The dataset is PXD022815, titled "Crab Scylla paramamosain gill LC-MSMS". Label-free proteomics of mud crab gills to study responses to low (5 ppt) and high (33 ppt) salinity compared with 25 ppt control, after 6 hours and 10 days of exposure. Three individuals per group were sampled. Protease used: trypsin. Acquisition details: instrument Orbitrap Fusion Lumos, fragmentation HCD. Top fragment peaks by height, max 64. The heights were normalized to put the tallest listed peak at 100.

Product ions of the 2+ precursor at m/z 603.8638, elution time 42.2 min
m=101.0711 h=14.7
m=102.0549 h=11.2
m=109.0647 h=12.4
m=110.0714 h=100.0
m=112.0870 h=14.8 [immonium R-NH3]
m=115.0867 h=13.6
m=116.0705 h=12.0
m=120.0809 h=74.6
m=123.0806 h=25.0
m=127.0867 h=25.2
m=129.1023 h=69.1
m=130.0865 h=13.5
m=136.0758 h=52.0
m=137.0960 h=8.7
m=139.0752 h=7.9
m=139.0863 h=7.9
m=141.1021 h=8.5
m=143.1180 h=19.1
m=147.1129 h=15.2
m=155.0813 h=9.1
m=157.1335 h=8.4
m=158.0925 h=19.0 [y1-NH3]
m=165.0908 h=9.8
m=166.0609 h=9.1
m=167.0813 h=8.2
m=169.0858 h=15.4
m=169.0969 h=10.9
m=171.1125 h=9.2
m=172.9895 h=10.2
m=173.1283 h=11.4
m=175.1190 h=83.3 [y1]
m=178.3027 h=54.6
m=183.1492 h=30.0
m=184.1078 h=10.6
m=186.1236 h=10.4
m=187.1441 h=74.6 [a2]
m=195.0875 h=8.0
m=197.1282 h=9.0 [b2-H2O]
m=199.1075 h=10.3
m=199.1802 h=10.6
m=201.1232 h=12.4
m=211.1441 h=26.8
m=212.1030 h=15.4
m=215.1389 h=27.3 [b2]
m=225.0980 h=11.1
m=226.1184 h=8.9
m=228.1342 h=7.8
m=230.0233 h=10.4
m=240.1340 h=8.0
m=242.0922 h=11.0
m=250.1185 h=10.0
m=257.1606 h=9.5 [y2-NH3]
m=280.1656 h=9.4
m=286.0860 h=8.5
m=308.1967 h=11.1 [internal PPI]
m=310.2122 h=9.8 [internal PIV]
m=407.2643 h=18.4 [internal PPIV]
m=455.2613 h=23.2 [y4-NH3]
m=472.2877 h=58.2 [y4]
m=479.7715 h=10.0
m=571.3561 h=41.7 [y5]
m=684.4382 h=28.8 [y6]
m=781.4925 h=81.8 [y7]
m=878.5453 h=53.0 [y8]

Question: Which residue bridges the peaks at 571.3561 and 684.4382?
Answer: Gap of 113.0821 observed, consistent with residue mass 113.0841 for leucine or isoleucine (L/I).

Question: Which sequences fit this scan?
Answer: TLNPPIVPTVR
Reliability: 0.99

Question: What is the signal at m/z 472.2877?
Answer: The peak at m/z 472.2877 is assigned to y4, which represents the last 4 residues (PTVR), charge 1+.

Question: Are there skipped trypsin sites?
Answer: Zero missed sites.